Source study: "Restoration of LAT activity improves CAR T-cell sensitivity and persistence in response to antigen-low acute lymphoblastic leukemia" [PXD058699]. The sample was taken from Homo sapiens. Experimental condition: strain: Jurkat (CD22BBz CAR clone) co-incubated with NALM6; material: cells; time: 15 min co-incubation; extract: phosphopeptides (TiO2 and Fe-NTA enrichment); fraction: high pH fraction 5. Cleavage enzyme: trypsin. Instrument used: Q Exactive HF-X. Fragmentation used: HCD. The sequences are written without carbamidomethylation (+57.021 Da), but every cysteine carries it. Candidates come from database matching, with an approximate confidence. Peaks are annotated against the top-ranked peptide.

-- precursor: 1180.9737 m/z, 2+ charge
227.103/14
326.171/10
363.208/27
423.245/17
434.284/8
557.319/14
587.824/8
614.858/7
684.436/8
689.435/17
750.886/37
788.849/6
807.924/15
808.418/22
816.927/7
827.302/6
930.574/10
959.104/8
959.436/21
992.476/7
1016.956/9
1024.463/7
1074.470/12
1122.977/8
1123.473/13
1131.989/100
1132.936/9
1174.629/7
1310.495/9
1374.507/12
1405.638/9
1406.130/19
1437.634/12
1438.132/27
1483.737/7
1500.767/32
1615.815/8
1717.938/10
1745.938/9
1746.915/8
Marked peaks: 557.319 y4, 788.849 y13-98^2+, 959.436 y16-98^2+, 1016.956 y17-98^2+, 1074.470 y18-98^2+, 1123.473 y18^2+, 1131.989 precursor-98^2+
Sequence: DDDLVEFS[+79.9663]DLESEDDERPR (45%) or DDDLVEFSDLES[+79.9663]EDDERPR (45%)
Same sequence; the site is what is uncertain.
Neutral mass: 2359.933 Da